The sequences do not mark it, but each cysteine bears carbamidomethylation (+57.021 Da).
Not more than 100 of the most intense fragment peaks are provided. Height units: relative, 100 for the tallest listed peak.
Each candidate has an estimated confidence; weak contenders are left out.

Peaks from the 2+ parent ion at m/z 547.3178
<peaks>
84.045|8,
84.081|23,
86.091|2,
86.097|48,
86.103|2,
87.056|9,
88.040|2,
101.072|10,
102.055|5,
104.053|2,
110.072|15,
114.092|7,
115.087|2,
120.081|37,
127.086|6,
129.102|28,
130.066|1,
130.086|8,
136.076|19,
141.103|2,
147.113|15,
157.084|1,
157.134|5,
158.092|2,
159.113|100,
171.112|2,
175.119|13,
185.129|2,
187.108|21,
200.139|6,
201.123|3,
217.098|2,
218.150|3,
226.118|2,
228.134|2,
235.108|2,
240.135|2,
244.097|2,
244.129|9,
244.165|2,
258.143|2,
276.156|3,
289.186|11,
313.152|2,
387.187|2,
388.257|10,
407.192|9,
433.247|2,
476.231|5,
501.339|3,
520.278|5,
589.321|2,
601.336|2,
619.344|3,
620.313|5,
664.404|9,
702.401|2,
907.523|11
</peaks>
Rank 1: SVSGVYIVAAK
Match probability: 98%
Molecular formula: C50H84N12O15 | Mass error: +2.9 ppm | Bond coverage: 7 of 10 | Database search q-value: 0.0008 | From protein: Mitochondrial 3-ketoacyl-coa thiolase (DPMN_008950, A0A9D4N0A8) | Position in protein: 6-16 | Observed mass: 1092.621 Da | Stretches of unproven order: S1-V2, S3-V5
Labelled peaks:
* 84.081 = imm K-NH3
* 86.097 = imm L/I
* 129.102 = y1-H2O
* 130.086 = y1-NH3
* 136.076 = imm Y
* 147.113 = y1
* 159.113 = a2
* 171.112 = internal VA
* 187.108 = b2
* 200.139 = y2-H2O
* 201.123 = y2-NH3
* 218.150 = y2
* 226.118 = internal VSG-H2O
* 244.129 = internal VSG
* 289.186 = y3
* 313.152 = b4-H2O
* 388.257 = y4
* 407.192 = internal SGVY
* 433.247 = internal GVYI
* 501.339 = y5
* 664.404 = y6
* 907.523 = y9

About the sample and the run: organism=Dreissena polymorpha. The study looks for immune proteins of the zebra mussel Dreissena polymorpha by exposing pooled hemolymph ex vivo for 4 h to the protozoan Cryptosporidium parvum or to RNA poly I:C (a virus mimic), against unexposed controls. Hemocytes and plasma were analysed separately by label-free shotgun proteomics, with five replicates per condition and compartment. The protease used was trypsin. Instrument of acquisition: Q Exactive HF.